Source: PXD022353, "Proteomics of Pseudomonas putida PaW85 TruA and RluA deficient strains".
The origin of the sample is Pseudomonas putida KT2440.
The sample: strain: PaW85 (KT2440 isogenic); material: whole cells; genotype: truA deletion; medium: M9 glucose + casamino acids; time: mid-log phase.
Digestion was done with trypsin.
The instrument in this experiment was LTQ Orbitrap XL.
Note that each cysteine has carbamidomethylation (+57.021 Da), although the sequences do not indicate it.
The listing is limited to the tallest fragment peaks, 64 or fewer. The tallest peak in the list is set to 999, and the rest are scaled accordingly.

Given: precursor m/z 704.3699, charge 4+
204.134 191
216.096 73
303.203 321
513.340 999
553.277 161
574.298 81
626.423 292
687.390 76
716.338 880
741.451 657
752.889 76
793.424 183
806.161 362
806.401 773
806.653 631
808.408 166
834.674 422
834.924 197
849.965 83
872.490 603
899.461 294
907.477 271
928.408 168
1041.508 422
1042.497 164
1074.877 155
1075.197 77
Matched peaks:
| m/z | ion |
|---|---|
| 513.340 | y5 |
| 716.338 | b5 |
| 741.451 | y7 |
| 872.490 | y8 |
| 1041.508 | b8 |
| 303.203 | y3 |
| 626.423 | y6 |
| 204.134 | y2 |
| 553.277 | b4 |
| 574.298 | PKGYQ internal |
| 216.096 | SQ internal |
Best candidate: KNYFYPDLPKGYQISQMDLPIVGK, probability 90%
Mods: none
Chemical formula: C132H200N30O36S
Calculated mass: 2813.4462 Da
Error: +1.5 ppm
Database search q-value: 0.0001
Source protein: Aspartyl/glutamyl-tRNA(Asn/Gln) amidotransferase subunit B (gatB, Q88PC0)
Protein positions: 79-102
Neutral mass: 2813.450 Da
Residues whose order the peaks leave open: K1-F4, P6-L8, P9-Q16, P20-I21, G23-K24